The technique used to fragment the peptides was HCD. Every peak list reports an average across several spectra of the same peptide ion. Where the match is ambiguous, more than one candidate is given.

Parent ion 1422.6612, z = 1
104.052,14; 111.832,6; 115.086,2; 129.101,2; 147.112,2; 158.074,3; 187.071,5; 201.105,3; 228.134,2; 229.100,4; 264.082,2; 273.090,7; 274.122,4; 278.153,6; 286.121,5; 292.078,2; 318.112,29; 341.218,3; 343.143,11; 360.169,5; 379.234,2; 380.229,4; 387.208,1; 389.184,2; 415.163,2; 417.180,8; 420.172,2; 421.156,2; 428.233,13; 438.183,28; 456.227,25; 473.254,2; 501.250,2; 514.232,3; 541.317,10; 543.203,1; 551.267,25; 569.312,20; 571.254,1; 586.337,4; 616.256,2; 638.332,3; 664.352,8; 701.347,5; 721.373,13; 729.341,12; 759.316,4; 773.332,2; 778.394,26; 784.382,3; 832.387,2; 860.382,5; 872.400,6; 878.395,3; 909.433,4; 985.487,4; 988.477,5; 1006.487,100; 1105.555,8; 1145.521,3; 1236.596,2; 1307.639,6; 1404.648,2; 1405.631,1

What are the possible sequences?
{"DAMVPMGGLLC[Carbamidomethyl]MK": "99%"}

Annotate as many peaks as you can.
imm M (104.05) | y1-H2O (129.10) | y1 (147.11) | b2 (187.07) | int PM-CO (201.11) | int GGL (228.13) | int PM (229.10) | int C[Carbamidomethyl]M-CO (264.08) | int LC[Carbamidomethyl] (274.12) | y2 (278.15) | int PMG (286.12) | int C[Carbamidomethyl]M (292.08) | b3 (318.11) | int GGLL (341.22) | int PMGG (343.14) | int LLC[Carbamidomethyl] (387.21) | a4 (389.18) | b4 (417.18) | y3-H2O (420.17) | y3 (438.18) | int PMGGL (456.23) | b5 (514.23) | y4 (551.27) | int PMGGLL (569.31) | y5 (664.35) | y6 (721.37) | b8 (759.32) | y7 (778.39) | b9 (872.40) | y8 (909.43) | b10 (985.49) | y9 (1006.49) | y10 (1105.56) | b11 (1145.52) | y11 (1236.60) | y12 (1307.64) | precursor-H2O (1404.65) | precursor-NH3 (1405.63)